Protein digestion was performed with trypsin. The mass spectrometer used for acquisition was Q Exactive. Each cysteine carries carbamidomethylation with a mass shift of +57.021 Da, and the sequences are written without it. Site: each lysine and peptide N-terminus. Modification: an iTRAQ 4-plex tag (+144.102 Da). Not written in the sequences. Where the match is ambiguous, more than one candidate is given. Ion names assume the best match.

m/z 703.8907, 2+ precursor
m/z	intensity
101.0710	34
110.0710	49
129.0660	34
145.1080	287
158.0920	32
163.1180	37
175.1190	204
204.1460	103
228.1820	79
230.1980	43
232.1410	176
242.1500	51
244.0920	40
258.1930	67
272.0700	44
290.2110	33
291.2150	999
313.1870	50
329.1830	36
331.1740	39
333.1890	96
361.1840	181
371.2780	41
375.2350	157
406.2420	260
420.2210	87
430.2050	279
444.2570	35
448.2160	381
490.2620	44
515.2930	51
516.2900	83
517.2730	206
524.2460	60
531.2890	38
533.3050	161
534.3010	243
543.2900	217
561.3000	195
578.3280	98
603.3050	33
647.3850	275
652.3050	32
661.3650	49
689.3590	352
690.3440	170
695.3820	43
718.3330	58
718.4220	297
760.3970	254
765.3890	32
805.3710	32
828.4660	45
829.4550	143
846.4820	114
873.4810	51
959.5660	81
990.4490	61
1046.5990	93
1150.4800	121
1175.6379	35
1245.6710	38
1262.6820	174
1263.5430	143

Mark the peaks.
291.2150 y1
406.2420 y2
534.3010 y3
647.3850 y4
718.4220 y5
846.4820 y6
959.5660 y7
1046.5990 y8
1175.6379 y9
232.1410 b1
361.1840 b2
448.2160 b3
561.3000 b4
689.3590 b5
760.3970 b6
873.4810 b7
516.2900 y3-18
517.2730 y3-17
828.4660 y6-18
829.4550 y6-17
515.2930 y8-17^2
430.2050 b3-18
543.2900 b4-18
204.1460 a1
333.1890 a2
420.2210 a3
533.3050 a4
661.3650 a5
695.3820 prec-17^2
242.1500 LQ internal
244.0920 QD internal
313.1870 LQA internal
329.1830 SLQ internal
101.0710 imm(Q)
145.1080 cleaved tag

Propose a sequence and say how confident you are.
{"SESLQALQDK": 0.99}

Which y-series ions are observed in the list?
y1, y2, y3, y4, y5, y6, y7, y8 and y9.